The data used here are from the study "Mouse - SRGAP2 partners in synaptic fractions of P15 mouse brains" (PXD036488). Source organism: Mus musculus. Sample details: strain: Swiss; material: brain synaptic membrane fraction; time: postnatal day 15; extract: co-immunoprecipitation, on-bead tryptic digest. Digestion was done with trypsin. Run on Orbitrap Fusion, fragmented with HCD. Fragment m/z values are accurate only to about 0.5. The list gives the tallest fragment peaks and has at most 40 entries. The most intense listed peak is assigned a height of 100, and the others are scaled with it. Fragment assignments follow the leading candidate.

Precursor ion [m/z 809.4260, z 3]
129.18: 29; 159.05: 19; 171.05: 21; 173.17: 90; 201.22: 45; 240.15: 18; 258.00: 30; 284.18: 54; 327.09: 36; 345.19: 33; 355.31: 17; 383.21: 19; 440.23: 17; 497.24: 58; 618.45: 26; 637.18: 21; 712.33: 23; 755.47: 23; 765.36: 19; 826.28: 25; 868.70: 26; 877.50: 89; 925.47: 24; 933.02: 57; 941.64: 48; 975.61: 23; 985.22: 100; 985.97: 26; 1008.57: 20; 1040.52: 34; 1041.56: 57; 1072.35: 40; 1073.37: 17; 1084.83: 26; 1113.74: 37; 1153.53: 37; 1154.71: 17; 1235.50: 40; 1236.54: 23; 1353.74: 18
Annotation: y20^2 (985.22), a2 (173.17), y18^2 (877.50), y21^2 (1041.56), y19^2 (941.64), b2 (201.22), y11 (1153.53), y23^2 (1113.74), b4-H2O (327.09), y10 (1040.52), b4 (345.19), b3 (258.00), y1-H2O or y2-H2O^2 (129.18), y22^2 (1084.83), y18-H2O^2 (868.70), y8 (826.28), y9 (925.47), y7 (755.47), b8-H2O (712.33), b14^2 (637.18), b3-H2O (240.15), y13 (1353.74), y11 iso1 (1154.71), b5-H2O (440.23)
Call: SLGSLSQGSANATVLDVAQTGGHKK
Chance of being right: 99%
Runners-up: n/a
Formula: C101H172N32O37 | Mass error: +0.0 ppm | Share of listed intensity explained: 65% | Backbone bonds with an ion: 12 of 24 | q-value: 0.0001 | Protein match: Rap guanine nucleotide exchange factor 2 (Rapgef2, Q8CHG7) | Protein positions: 930-954 | Organism: Mus musculus